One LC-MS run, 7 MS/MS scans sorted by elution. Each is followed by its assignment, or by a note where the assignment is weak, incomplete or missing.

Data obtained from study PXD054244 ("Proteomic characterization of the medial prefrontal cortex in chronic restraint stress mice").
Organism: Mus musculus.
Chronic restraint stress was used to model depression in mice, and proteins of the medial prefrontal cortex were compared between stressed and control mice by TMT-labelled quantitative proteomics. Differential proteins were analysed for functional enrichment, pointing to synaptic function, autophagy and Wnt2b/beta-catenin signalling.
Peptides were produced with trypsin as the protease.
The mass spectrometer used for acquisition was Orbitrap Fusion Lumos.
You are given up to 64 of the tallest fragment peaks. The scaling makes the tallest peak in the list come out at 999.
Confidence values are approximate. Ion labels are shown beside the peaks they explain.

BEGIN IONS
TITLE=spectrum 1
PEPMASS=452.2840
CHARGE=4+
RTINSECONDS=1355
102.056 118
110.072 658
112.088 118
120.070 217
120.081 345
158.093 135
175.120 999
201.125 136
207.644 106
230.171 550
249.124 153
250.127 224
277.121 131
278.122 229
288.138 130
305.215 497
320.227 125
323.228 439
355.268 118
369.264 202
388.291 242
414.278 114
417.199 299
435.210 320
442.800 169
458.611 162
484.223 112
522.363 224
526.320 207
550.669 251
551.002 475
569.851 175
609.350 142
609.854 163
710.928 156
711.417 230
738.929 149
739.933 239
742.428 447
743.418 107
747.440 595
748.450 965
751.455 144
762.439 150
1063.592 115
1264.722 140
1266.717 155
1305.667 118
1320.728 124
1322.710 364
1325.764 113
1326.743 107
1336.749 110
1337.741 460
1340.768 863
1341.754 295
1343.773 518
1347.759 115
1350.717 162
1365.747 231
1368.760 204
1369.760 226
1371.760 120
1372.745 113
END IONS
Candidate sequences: none found

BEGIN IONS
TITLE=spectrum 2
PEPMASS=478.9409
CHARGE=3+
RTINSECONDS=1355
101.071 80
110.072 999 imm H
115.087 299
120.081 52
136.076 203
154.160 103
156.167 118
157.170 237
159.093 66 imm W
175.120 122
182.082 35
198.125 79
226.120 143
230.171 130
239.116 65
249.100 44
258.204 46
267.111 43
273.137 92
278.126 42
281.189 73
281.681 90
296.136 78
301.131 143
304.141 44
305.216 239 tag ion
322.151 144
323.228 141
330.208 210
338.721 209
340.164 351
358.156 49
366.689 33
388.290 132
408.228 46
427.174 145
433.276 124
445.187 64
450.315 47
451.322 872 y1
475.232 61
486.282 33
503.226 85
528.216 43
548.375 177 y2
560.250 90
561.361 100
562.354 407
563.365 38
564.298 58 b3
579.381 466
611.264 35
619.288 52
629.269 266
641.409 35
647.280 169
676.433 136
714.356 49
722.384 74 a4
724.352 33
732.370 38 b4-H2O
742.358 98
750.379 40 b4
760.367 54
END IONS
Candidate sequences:
#1 (tmtpro)-DSGWHPK(tmtpro)	0.35

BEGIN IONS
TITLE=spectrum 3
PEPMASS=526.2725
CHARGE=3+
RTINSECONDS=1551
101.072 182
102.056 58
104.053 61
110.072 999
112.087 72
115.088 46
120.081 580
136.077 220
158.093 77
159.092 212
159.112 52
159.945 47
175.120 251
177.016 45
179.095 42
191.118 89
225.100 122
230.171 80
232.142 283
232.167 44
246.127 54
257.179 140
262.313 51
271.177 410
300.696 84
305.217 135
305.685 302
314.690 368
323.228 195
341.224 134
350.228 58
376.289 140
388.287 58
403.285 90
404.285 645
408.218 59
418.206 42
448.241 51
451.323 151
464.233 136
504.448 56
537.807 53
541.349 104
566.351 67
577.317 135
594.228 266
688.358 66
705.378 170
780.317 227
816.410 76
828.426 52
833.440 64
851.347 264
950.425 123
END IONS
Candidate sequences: unknown

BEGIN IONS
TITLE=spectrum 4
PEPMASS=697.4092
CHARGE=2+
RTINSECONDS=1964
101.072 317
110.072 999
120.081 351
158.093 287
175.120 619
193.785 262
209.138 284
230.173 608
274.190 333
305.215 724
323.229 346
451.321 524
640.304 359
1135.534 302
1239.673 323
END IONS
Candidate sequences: no confident match

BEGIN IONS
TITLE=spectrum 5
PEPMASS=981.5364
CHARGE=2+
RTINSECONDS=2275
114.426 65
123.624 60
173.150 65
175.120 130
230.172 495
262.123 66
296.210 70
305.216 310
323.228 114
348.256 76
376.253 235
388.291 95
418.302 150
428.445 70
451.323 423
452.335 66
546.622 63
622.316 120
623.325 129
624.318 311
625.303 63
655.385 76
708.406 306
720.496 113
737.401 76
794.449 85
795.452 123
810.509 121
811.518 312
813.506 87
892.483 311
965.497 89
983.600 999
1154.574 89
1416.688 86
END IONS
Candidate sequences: none found

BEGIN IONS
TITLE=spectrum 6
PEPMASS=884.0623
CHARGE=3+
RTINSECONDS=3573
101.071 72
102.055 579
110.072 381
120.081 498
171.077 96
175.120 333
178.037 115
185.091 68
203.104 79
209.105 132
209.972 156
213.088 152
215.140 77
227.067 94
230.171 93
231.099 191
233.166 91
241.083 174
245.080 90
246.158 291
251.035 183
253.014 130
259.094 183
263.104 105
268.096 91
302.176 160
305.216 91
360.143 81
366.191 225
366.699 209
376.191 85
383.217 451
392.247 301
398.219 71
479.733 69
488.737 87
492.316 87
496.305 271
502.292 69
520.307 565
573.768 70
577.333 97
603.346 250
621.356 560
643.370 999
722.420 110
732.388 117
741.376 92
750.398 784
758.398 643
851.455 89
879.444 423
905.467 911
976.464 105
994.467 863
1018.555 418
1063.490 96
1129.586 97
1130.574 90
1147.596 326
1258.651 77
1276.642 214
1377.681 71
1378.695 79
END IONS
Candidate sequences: none found

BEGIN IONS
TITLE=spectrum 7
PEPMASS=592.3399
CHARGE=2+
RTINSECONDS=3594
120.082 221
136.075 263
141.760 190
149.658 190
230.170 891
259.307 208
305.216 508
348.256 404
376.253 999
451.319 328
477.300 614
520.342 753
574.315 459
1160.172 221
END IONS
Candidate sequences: none found